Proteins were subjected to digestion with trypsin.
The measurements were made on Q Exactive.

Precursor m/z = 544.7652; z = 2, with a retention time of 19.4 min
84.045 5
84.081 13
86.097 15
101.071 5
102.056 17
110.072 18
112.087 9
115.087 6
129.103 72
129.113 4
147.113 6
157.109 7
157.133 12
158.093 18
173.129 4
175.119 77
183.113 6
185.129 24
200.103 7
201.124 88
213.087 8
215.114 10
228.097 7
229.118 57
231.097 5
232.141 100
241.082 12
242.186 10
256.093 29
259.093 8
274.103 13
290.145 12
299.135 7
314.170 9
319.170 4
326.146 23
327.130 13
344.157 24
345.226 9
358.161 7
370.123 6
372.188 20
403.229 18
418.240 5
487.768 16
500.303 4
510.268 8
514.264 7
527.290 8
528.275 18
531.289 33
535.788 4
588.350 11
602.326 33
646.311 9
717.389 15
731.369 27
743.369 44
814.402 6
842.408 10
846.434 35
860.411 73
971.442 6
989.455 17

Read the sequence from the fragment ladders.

Precursor neutral mass is 1087.516 Da (m/z 544.7652, charge state 2+).

In the y series, reading runs from the C-terminus and begins at water plus a proton (19.018):
y1 175.119: +156.101 = R
y2 290.145: +115.026 = D
y3 403.229: +113.084 = L/I
y4 531.289: +128.060 = Q
y5 602.326: +71.037 = A
y6 731.369: +129.043 = E
y7 860.411: +129.042 = E
y8 989.455: +129.044 = E
MH+ exceeds the last y ion by 99.07, corresponding to V

From a start of one proton (1.007), the b ions read from the N-terminal end:
b2 229.118: +228.111 = a gap that may be D + L/I, or E + V, or M + P (this step gives no order)
b3 358.161: +129.043 = E

The matched peptide reads VEEEAQLDR and has a calculated mass of 1087.515 Da. The ladders do not distinguish L from I.

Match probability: 99%
Peak labels:
84.05	E-H2O immonium
86.10	L/I immonium
101.07	Q immonium
102.06	E immonium
112.09	R-NH3 immonium
129.11	R immonium
157.11	y1-H2O
158.09	y1-NH3
175.12	y1
200.10	internal AQ
201.12	a2
229.12	b2
231.10	internal EE-CO
241.08	internal EE-H2O
259.09	internal EE
290.15	y2
358.16	b3
403.23	y3
514.26	y4-NH3
531.29	y4
602.33	y5
731.37	y6
842.41	y7-H2O
860.41	y7
971.44	y8-H2O
989.46	y8